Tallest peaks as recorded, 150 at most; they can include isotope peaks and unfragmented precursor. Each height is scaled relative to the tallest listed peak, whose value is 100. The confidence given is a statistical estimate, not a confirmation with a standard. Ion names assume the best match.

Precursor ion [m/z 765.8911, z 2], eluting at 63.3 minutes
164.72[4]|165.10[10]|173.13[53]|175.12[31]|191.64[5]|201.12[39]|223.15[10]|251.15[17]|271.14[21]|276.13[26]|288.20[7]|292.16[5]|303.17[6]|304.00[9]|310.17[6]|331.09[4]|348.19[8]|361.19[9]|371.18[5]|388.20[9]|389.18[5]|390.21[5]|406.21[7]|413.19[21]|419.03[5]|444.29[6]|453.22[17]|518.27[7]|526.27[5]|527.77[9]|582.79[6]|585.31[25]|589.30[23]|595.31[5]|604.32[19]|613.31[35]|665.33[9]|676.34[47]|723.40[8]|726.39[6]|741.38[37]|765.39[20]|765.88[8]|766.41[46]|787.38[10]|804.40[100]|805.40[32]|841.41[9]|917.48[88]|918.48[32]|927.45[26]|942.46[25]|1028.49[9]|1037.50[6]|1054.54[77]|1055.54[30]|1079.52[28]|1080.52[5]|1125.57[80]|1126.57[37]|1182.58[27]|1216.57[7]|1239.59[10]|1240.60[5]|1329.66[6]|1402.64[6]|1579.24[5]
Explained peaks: 175.12 y1 +R, 444.29 y4 +IVG, 741.38 y6 +HC[Carbamidomethyl], 1028.49 y8 +TW, 1125.57 y9 +P, 1239.59 y10 +N, 1402.64 y11 +Y, 292.16 b2 +KY, 406.21 b3 +N, 604.32 b5 +PT, 927.45 b7 +WH, 388.20 b3-H2O, 389.18 b3-NH3, 765.88 precursor++, 1126.57 y9 isotope, 1240.60 y10 isotope
Peptide: KYNPTWHC[Carbamidomethyl]IVGR [0.90]
Elemental formula: C69H103N21O17S
Explained intensity: 23%
Order not fixed by the main ion series: I9-G11
Likely interfering peptide: SIFQHIQSAQSQR, 2+, precursor 765.39. Ions: 201.12 b2, 303.17 y2, 348.19 b3, 390.21 y3, 518.27 y4, 589.30 y5, 613.31 b5, 676.34 y6, 726.39 b6, 804.40 y7, 917.48 y8, 1054.54 y9, 1329.66 y11

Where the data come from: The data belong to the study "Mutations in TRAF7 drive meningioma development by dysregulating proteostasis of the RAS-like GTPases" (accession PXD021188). Organism: Homo sapiens. Experimental condition: material: primary meningeal cells; extract: tryptic digest, total proteome. Digestion protease: trypsin. What were the spectra measured on? Q Exactive HF.